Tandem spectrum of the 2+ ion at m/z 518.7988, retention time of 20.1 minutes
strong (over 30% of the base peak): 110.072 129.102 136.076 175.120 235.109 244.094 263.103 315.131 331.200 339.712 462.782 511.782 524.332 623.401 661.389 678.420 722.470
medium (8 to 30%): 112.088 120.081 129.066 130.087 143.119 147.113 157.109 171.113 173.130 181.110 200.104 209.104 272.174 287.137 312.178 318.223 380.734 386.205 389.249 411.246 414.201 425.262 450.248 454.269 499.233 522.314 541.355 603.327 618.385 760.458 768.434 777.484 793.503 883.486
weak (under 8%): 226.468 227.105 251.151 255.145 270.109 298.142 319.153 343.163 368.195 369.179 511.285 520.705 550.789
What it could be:
1. AGDAVVVLHR [confident, 99%]
Chemical formula: C45H77N15O13
Explained intensity: 40%
Bonds covered: 8 of 9
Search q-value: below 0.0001
Residues whose order the peaks leave open: A1-G2
Ions assigned: y(1) = 175.120, y(2) = 312.178, y(3) = 425.262, y(4) = 524.332, y(5) = 623.401, y(6) = 722.470, y(7) = 793.503, b(2) = 129.066, b(3) = 244.094, b(4) = 315.131, b(5) = 414.201, y(1)-H2O = 157.109, a(4) = 287.137, a(5) = 386.205, internal GDAV = 343.163, immonium H = 110.072, immonium R-NH3 = 112.088

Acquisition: Peptides were produced with trypsin as the protease. Fragmentation was carried out by HCD.